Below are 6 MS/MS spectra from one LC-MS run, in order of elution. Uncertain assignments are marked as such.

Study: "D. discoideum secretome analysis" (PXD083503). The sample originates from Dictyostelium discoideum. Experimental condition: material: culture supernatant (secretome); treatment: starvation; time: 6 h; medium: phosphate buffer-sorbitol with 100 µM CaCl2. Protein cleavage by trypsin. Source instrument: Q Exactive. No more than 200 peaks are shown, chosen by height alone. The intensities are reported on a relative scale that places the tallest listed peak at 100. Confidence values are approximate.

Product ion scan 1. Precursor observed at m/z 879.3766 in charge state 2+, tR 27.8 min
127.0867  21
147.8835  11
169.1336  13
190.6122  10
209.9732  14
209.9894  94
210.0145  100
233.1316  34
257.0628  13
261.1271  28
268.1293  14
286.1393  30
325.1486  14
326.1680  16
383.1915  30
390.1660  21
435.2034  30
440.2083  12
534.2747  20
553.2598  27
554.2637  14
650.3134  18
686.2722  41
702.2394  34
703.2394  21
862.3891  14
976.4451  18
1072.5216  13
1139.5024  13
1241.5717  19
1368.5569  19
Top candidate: M(+15.99)LENN(+0.98)YNAEQVC(+57.02)QK (weak, 45%); alternatively M(+15.99)LEN(+0.98)NYNAEQVC(+57.02)QK (very weak, 30%)
Peaks accounted for, taking the likeliest candidate: y3 = 435.2034 | y4 = 534.2747 | y8 = 976.4451 | y9 = 1139.5024 | y11 = 1368.5569 | b2 = 261.1271 | b3 = 390.1660 | b3-CH4SO = 326.1680 | a2 = 233.1316

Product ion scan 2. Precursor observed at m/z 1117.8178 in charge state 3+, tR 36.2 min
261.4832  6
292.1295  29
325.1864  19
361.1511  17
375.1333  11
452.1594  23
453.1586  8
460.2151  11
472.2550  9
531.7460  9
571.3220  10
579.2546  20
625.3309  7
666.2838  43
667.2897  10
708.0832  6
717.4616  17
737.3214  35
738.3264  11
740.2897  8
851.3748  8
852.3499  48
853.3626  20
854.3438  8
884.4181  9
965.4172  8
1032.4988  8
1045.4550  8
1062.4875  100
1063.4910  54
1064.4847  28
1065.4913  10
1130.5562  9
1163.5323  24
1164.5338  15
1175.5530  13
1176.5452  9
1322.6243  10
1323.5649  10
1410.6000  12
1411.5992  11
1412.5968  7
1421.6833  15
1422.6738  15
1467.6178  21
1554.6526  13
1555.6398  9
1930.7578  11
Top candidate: YQC(+57.02)VN(+0.98)GKPQVFVC(+57.02)TDSGSC(+57.02)TPIDASGC(+57.02)TNK (strong, 90%)
Peaks accounted for: y5 = 579.2546 | y6 = 666.2838 | y7 = 737.3214 | y8 = 852.3499 | y10 = 1062.4875 | y10^2+ = 531.7460 | y11 = 1163.5323 | y12 = 1323.5649 | y13 = 1410.6000 | y14 = 1467.6178 | y15 = 1554.6526 | y18 = 1930.7578 | b2 = 292.1295 | b3 = 452.1594 | b7 = 851.3748 | b10 = 1175.5530 | b11 = 1322.6243 | b12 = 1421.6833 | y10-NH3 = 1045.4550 | int. PQV = 325.1864 | int. VC(+57.02)T = 361.1511 | int. C(+57.02)VN(+0.98) = 375.1333 | int. PQVF = 472.2550 | int. PQVFV = 571.3220 | b3 isotope = 453.1586 | y6 isotope = 667.2897 | y7 isotope = 738.3264 | y10 isotope = 1063.4910 | y11 isotope = 1164.5338 | y13 isotope = 1411.5992 | y13 2nd isotope = 1412.5968

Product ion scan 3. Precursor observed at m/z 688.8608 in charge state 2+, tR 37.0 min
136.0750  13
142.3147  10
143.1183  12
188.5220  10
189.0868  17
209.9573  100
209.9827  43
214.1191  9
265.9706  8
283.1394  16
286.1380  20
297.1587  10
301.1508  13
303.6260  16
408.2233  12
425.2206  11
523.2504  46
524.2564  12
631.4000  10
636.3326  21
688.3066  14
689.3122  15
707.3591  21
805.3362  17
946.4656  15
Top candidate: GGVSIQQAIN(+0.98)NFK (strong, 95%)
Peaks accounted for: y3 = 408.2233 | y4 = 523.2504 | y5 = 636.3326 | b3 = 214.1191 | b4 = 301.1508 | y8-NH3 = 946.4656 | b4-H2O = 283.1394 | y4 isotope = 524.2564

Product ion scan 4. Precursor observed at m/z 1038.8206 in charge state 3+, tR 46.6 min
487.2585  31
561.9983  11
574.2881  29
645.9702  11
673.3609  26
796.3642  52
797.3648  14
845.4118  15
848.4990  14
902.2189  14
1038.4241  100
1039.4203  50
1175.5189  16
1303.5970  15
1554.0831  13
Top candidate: HAN(+0.98)GQSSLPGTGPFIAAFGQSNEGDVSPNTR (weak, 55%)
Peaks accounted for: y4 = 487.2585 | y5 = 574.2881 | y6 = 673.3609 | y8 = 845.4118 | y11 = 1175.5189 | y12 = 1303.5970 | b8 = 796.3642 | b8 isotope = 797.3648

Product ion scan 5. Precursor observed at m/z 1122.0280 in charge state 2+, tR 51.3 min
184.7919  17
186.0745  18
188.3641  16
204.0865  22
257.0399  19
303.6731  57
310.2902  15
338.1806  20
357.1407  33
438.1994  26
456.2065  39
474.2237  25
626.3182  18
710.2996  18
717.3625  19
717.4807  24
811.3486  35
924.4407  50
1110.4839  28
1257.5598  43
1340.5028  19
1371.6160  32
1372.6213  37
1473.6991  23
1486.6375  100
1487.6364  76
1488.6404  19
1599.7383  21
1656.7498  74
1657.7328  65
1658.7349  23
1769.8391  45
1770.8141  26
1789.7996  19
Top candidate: GSETVLGLN(+0.98)NFADITNEEYR (weak, 50%); alternatively GSETVLGLNN(+0.98)FADITNEEYR (weak, 50%)
The doubt is over which residue is modified.
Peaks accounted for, taking the likeliest candidate: y2 = 338.1806 | y5 = 710.2996 | y6 = 811.3486 | y7 = 924.4407 | y9 = 1110.4839 | y10 = 1257.5598 | y11 = 1371.6160 | y12 = 1486.6375 | y13 = 1599.7383 | y14 = 1656.7498 | y15 = 1769.8391 | b5 = 474.2237 | b4-H2O = 357.1407 | b5-H2O = 456.2065 | b7-H2O = 626.3182 | y11 isotope = 1372.6213 | y12 isotope = 1487.6364 | y12 2nd isotope = 1488.6404

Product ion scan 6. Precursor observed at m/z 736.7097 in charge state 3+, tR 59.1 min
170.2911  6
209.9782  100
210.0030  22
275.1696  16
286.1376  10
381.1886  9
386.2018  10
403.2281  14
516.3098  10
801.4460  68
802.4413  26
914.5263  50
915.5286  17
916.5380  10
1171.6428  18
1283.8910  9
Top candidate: SSNYN(+0.98)GSGVAVGSIIGDLIQGAK (weak, 50%); alternatively SSN(+0.98)YNGSGVAVGSIIGDLIQGAK (very weak, 10%)
Peaks accounted for, taking the likeliest candidate: y3 = 275.1696 | y4 = 403.2281 | y5 = 516.3098 | y8 = 801.4460 | y9 = 914.5263 | y4-NH3 = 386.2018 | int. IGD = 286.1376 | y9 isotope = 915.5286 | y9 2nd isotope = 916.5380